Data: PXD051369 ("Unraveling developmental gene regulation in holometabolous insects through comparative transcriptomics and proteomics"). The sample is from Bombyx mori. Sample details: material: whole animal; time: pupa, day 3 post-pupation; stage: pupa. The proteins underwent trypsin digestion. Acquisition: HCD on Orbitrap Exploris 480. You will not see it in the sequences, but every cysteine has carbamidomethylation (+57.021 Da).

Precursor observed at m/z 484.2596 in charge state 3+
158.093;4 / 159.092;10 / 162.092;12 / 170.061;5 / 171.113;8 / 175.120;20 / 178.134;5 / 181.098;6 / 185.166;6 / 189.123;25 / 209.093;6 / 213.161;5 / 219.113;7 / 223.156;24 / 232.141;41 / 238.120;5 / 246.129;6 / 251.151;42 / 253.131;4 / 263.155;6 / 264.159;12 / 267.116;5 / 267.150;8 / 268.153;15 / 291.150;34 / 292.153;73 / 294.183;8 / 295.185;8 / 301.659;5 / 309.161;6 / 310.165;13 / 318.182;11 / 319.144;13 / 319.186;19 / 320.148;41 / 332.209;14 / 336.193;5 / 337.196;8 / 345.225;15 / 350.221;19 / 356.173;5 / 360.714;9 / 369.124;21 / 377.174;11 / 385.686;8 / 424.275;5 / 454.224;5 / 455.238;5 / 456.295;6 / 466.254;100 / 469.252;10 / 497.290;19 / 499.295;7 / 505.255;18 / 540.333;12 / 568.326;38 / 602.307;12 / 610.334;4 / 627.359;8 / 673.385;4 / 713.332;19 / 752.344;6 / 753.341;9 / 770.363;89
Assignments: y1-NH3 at 158.093; IG internal at 171.113; y1 at 175.120; E[Dehydrated]P-CO internal at 181.098; LV-CO internal at 185.166; E[Dehydrated]P internal at 209.093; LV internal at 213.161; FA internal at 219.113; a2 at 223.156; y2 at 232.141; b2 at 251.151; y4++ at 253.131; y5++ at 301.659; VFA internal at 318.182; b3-H2O at 332.209; y3 at 345.225; b3 at 350.221; b7-H2O++ at 360.714; E[Dehydrated]PC internal at 369.124; y7-NH3++ at 377.174; y7++ at 385.686; b4 at 497.290; y4 at 505.255; a5 at 540.333; b5 at 568.326; y5 at 602.307; y6 at 713.332; y7-H2O at 752.344; y7-NH3 at 753.341; y7 at 770.363
Peptide call: HLVFAIGE[Dehydrated]PCIGR [85%] or anything else [15%]
Mods: dehydration on E8 | Elemental formula: C66H103N19O16S | Precursor error: +1.3 ppm | Share of listed intensity explained: 50% | Bond coverage: 11 of 12